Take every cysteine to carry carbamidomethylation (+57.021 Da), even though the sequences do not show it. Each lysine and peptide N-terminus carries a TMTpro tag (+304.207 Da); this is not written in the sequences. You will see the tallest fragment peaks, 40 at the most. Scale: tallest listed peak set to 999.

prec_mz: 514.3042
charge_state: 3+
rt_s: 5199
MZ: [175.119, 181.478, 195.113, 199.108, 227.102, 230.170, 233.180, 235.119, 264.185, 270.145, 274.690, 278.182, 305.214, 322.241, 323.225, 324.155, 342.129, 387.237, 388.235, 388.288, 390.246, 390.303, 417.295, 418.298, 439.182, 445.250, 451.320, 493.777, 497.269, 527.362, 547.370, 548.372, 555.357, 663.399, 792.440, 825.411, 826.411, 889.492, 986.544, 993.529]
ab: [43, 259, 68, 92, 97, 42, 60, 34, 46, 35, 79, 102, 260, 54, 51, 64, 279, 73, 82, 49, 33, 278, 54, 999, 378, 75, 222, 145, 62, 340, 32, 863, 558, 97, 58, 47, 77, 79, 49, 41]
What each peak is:
m/z 418.298: b1
m/z 548.372: y2
m/z 555.357: b2
m/z 439.182: internal-PPED
m/z 527.362: a2
m/z 342.129: internal-PED
m/z 390.303: a1
m/z 305.214: cleaved tag
m/z 451.320: y1
m/z 493.777: y6^2+
m/z 278.182: b2^2+
m/z 227.102: internal-PE
m/z 663.399: y3
m/z 199.108: internal-PE-CO
m/z 274.690: y2^2+
m/z 889.492: y5
m/z 445.250: y5^2+
m/z 195.113: internal-PP
m/z 324.155: internal-PPE
m/z 497.269: b6^2+
m/z 792.440: y4
m/z 986.544: y6
m/z 993.529: b6
m/z 235.119: internal-HP
Proposed peptides:
1. LHPPEDPK - 99%
Mods: only the fixed ones; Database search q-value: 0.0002; Observed mass: 1539.891 Da; Residues the ladder does not order: none

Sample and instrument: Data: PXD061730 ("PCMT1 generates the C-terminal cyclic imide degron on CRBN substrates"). Species listed for the study: Homo sapiens and Mus musculus. Protein digestion was performed with trypsin. MS/MS on Orbitrap Eclipse, fragmentation by HCD.